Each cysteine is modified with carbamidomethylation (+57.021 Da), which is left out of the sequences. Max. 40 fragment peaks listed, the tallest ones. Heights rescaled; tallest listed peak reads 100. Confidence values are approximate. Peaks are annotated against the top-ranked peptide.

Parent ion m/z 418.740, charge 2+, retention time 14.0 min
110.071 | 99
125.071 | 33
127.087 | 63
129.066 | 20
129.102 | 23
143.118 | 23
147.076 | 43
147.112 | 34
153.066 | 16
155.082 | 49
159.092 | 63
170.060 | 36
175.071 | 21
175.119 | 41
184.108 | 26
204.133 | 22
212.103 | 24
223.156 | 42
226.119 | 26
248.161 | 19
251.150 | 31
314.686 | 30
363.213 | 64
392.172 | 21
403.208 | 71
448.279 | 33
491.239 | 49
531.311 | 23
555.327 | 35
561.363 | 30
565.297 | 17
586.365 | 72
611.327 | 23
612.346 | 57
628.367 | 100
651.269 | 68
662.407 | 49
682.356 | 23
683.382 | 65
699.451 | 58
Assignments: 147.112: y1 +K, 248.161: y2 +T, 448.279: y4 +SL, 561.363: y5 +L, 662.407: y6 +T, 175.071: b2 +SS, 129.102: y1-H2O, 147.076: a2
ID: SSTLSLTK
ID confidence: high
Modified residues: none
Monoisotopic mass: 835.4651 Da
Explained intensity: 15%
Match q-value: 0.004
Observed mass: 835.465 Da
Residues whose order the peaks leave open: S5-L6

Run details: The specimen is from Rattus norvegicus. The peptides result from digestion with trypsin. Note that the data were acquired on Orbitrap Fusion with HCD fragmentation.